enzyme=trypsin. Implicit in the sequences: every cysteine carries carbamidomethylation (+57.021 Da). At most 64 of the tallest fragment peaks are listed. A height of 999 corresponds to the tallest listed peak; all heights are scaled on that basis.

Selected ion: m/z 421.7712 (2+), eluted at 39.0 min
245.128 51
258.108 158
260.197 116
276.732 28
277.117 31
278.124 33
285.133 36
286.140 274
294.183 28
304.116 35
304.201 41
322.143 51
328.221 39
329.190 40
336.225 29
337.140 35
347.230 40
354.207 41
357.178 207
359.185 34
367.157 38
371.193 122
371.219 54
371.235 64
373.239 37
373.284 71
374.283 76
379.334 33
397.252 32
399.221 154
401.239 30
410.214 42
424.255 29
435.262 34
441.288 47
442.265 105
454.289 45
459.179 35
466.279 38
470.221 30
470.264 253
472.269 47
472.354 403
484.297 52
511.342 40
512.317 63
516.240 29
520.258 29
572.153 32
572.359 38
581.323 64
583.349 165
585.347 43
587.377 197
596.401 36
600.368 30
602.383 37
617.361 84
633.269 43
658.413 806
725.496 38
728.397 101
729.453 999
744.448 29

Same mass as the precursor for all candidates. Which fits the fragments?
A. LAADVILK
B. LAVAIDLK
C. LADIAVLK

The answer is A, LAADVILK. The number of matched b and y ions is 9 for A, 4 for B and 4 for C.

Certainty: almost certain
Fragment assignments: 258.108 [internal-AAD], 260.197 [y2], 286.140 [internal-ADV], 357.178 [internal-AADV], 371.193 [b4], 373.284 [y3], 442.265 [a5], 470.264 [b5], 472.354 [y4], 583.349 [b6], 587.377 [y5], 658.413 [y6], 729.453 [y7]